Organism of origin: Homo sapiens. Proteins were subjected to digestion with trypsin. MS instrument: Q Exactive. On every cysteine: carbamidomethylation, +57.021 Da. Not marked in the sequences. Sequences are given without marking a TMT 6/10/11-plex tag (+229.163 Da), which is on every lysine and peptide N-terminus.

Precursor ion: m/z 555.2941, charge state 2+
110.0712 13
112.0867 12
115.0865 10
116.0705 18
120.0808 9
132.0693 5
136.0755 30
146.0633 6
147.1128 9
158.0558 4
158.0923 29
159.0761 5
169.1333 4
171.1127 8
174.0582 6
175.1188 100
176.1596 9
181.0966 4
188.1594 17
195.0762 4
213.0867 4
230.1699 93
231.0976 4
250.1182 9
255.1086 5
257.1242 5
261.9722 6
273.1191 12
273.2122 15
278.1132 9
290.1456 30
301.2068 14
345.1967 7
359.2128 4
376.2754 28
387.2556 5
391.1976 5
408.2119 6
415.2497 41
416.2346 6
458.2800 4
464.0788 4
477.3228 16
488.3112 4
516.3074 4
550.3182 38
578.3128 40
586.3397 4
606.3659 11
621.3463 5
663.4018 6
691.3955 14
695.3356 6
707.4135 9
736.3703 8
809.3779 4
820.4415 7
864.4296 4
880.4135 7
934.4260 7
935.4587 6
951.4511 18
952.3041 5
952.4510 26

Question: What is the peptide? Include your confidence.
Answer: ANYLEDR (near certain)

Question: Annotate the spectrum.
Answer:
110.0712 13 n/a
112.0867 12 imm R-NH3
115.0865 10 n/a
116.0705 18 n/a
120.0808 9 n/a
132.0693 5 n/a
136.0755 30 imm Y
146.0633 6 n/a
147.1128 9 n/a
158.0558 4 n/a
158.0923 29 y1-NH3
159.0761 5 n/a
169.1333 4 n/a
171.1127 8 n/a
174.0582 6 n/a
175.1188 100 y1
176.1596 9 n/a
181.0966 4 n/a
188.1594 17 n/a
195.0762 4 n/a
213.0867 4 n/a
230.1699 93 tag ion
231.0976 4 n/a
250.1182 9 int(NY-CO)
255.1086 5 n/a
257.1242 5 n/a
261.9722 6 n/a
273.1191 12 y2-NH3
273.2122 15 a1
278.1132 9 int(NY)
290.1456 30 y2
301.2068 14 b1
345.1967 7 n/a
359.2128 4 n/a
376.2754 28 n/a
387.2556 5 a2
391.1976 5 int(NYL)
408.2119 6 n/a
415.2497 41 b2
416.2346 6 n/a
458.2800 4 n/a
464.0788 4 n/a
477.3228 16 n/a
488.3112 4 n/a
516.3074 4 n/a
550.3182 38 a3
578.3128 40 b3
586.3397 4 n/a
606.3659 11 n/a
621.3463 5 n/a
663.4018 6 a4
691.3955 14 b4
695.3356 6 y5
707.4135 9 n/a
736.3703 8 n/a
809.3779 4 y6
820.4415 7 b5
864.4296 4 n/a
880.4135 7 n/a
934.4260 7 n/a
935.4587 6 b6
951.4511 18 n/a
952.3041 5 n/a
952.4510 26 n/a